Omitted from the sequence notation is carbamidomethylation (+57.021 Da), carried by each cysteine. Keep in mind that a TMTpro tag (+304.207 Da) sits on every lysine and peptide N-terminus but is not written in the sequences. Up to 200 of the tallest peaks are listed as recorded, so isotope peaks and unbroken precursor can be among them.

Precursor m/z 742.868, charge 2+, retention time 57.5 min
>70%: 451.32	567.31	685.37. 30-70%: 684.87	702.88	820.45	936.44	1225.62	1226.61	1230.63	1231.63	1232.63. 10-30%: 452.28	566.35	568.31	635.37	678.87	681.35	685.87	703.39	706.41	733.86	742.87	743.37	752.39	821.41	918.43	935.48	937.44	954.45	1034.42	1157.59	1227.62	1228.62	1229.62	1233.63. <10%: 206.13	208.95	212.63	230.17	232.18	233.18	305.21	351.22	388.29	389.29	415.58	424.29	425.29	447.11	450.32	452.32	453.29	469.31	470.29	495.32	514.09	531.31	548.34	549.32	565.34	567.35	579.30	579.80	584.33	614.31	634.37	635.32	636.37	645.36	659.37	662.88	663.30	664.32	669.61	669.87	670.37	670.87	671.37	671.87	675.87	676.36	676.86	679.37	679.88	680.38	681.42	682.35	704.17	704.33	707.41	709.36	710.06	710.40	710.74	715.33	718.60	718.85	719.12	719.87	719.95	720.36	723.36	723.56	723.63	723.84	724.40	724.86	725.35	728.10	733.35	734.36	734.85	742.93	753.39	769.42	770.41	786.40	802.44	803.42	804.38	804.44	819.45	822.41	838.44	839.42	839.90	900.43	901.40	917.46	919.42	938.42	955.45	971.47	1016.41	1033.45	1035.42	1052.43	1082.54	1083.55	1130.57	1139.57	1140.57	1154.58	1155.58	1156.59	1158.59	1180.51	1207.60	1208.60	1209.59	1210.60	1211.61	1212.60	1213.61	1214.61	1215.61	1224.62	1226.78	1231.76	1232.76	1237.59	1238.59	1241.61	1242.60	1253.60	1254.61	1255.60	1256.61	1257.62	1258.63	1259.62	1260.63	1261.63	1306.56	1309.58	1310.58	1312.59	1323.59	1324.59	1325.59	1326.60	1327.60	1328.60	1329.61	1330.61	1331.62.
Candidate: FDNAS(+79.97)DK - firm
Modified residues: phosphorylation on S5
Monoisotopic mass: 1483.7205 Da
Share of listed intensity explained: 47%
Bonds covered: 6 of 6
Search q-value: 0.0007
Organism: Plasmodium falciparum
Measured neutral mass: 1483.721 Da
Order taken from the database: none
Matched peaks: 567.31 (b(2)), 451.32 (y(1)), 820.45 (y(5)-98), 936.44 (b(6)-98), 742.87 (p^2), 566.35 (y(2)), 935.48 (y(6)-98), 452.28 (b(1)), 1034.42 (b(6)), 937.44 (b(6)-98 iso1), 821.41 (b(5)-98), 918.43 (y(5)), 681.35 (b(3)), 635.37 (y(3)-98), 568.31 (b(2) iso1), 706.41 (y(4)-98), 743.37 (p^2 iso1), 752.39 (b(4)), 733.86 (p-18^2), 452.32 (y(1) iso1), 424.29 (a(1)), 822.41 (b(5)-98 iso1), 919.42 (y(5) iso1), 305.21 (cleaved tag), 1035.42 (b(6) iso1), 734.36 (p-18^2 iso1), 1033.45 (y(6)), 567.35 (y(2) iso1), 636.37 (y(3)-98 iso1), 682.35 (b(3) iso1), 733.35 (y(3)), 753.39 (b(4) iso1), 453.29 (b(1) iso1), 901.40 (y(5)-17), 707.41 (y(4)-98 iso1), 724.40 (a(4)), 548.34 (y(2)-18), 804.38 (y(4)), 1016.41 (b(6)-18), 664.32 (b(3)-17), 715.33 (y(3)-18), 425.29 (a(1) iso1), 549.32 (y(2)-17)

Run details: Species of origin: Plasmodium falciparum 3D7. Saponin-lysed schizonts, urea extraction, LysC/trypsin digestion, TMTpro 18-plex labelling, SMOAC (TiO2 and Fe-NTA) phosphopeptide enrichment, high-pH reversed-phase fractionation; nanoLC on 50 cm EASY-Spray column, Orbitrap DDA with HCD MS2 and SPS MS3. Sample conditions: strain: 3D7; material: schizonts; treatment: compound 2 for 2 h then washout for 15 min; extract: phosphopeptides (SMOAC TiO2 and Fe-NTA), high pH reversed-phase fraction; tmt mix: PKG-GFP control, pkg T695A and pkg T695E lines (rapamycin treated), 3 biological x 2 technical replicates; fraction: 4. The sample was digested using trypsin. Instrument = Orbitrap Eclipse; fragmentation = CID.